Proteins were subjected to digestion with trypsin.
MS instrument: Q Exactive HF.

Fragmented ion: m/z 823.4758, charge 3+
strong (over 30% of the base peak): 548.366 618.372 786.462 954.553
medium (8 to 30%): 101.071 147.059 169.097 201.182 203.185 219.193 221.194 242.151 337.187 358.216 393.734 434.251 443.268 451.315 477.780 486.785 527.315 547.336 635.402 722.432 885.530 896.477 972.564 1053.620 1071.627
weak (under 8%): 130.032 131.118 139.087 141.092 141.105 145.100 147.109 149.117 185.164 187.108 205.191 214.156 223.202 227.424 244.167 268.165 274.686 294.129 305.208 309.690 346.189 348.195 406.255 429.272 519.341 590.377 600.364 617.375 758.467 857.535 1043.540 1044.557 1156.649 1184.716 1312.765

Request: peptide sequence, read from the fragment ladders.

The precursor, m/z 823.4758 with charge state 3+, has neutral mass 2467.406 Da.

y series read C-terminus first; origin at water plus a proton (19.018):
y1 451.315: +432.297 = K(+304.21)
y2 548.366: +97.051 = P
y3 635.402: +87.036 = S
y4 722.432: +87.030 = S
y ion 896.477: +174.045 = perhaps S + S
y ion 1043.540: +147.063 = F
Step from the last y ion to MH+: 1424.87 = an open gap

Start at 1.007 (a proton) and follow the b series from the N-terminus:
b1 434.251: +433.244 = E with the terminal +304.21
b2 547.336: +113.085 = L/I
b3 618.372: +71.036 = A
b5 786.462: +168.090 = a gap consistent with A + P
b6 885.530: +99.068 = V
b7 972.564: +87.034 = S
b8 1071.627: +99.063 = V
b9 1184.716: +113.089 = L/I
b10 1312.765: +128.049 = Q

From b 1312.765, y 1043.540 and the neutral mass: 113.12 = L/I

What the steps support is [iTRAQ8plex]-ELA[168.090 Da]VSVLQLF[174.045 Da]SSPK[iTRAQ8plex]; they leave the rest open. Leu and Ile weigh the same, so both are written L.

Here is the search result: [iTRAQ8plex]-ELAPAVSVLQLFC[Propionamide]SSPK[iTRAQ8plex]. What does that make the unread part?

The gap of 168.090 is PA, calculated 168.090.
The gap of 174.045 is C[Propionamide], calculated 174.046.
Calculated mass 2467.397 Da; observed 2467.406 Da.

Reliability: probable
Peak identities: 451.315 y1, 548.366 y2, 274.686 y2++, 635.402 y3, 722.432 y4, 896.477 y5, 1043.540 y6, 434.251 b1, 547.336 b2, 618.372 b3, 786.462 b5, 885.530 b6, 972.564 b7, 1071.627 b8, 1184.716 b9, 1312.765 b10, 309.690 y3-NH3++, 600.364 b3-H2O, 954.553 b7-H2O, 1053.620 b8-H2O, 406.255 a1, 519.341 a2, 590.377 a3, 758.467 a5, 857.535 a6, 169.097 int(AP), 187.108 int(VS), 242.151 int(LQ), 268.165 int(PAV), 101.071 immonium Q